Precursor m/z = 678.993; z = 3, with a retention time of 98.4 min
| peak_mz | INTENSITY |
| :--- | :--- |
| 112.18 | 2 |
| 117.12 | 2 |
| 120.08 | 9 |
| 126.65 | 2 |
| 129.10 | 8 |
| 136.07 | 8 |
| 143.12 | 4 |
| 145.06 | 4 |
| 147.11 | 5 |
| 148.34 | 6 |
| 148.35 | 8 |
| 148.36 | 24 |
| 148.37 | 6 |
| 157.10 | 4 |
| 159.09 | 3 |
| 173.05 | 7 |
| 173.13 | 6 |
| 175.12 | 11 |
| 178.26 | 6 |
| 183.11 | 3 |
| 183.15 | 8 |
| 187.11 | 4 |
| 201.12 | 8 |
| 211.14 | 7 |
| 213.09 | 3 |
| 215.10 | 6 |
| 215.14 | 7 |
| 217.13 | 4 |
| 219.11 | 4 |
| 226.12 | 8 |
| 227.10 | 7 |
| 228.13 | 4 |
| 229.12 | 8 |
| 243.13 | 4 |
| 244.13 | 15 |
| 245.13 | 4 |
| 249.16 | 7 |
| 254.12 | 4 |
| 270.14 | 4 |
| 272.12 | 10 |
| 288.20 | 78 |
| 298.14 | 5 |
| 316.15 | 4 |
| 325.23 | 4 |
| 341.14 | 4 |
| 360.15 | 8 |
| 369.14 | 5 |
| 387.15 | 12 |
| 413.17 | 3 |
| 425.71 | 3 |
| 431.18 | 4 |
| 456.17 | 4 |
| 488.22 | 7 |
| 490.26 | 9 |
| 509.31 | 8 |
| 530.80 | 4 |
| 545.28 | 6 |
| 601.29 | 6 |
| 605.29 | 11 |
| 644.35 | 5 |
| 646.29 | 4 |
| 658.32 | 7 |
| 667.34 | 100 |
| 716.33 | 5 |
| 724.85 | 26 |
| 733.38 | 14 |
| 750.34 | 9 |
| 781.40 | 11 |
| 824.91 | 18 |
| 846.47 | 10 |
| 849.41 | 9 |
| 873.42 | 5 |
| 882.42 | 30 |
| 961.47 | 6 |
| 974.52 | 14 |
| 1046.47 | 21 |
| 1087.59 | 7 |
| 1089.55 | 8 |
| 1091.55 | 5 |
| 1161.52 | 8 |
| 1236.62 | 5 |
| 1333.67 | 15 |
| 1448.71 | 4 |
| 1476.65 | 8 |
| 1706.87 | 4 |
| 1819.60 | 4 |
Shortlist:
  N(+0.98)GVDSLDPFDQIKDSDIR (98%)
Mods: deamidation on N1
Chemical formula: C86H135N23O34
Monoisotopic mass: 2033.9542 Da
Bonds covered: 15 of 17
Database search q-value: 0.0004
Observed mass: 2033.957 Da
Residues the ladder does not order: N1-G2, S15-D16
Fragment annotation: 175.12 = y1, 288.20 = y2, 490.26 = y4, 605.29 = y5, 733.38 = y6, 846.47 = y7, 974.52 = y8, 1089.55 = y9, 545.28 = y9^2, 1236.62 = y10, 1333.67 = y11, 667.34 = y11^2, 1448.71 = y12, 724.85 = y12^2, 781.40 = y13^2, 824.91 = y14^2, 882.42 = y15^2, 173.05 = b2, 272.12 = b3, 387.15 = b4, 716.33 = y12-17^2, 873.42 = y15-18^2, 254.12 = b3-18, 369.14 = b4-18, 456.17 = b5-18, 145.06 = a2, 244.13 = a3, 129.10 = int. GV-28, 157.10 = int. GV, 173.13 = int. SL-28, 183.11 = int. SL-18, 201.12 = int. SL, 213.09 = int. DP, 215.10 = int. VD, 229.12 = int. LD, 245.13 = int. PF, 298.14 = int. DSL-18, 316.15 = int. DSL, 360.15 = int. DPF, 431.18 = int. DSLD, 488.22 = int. PFDQ, 120.08 = F immonium

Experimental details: enzyme=trypsin. Precursors were fragmented using HCD.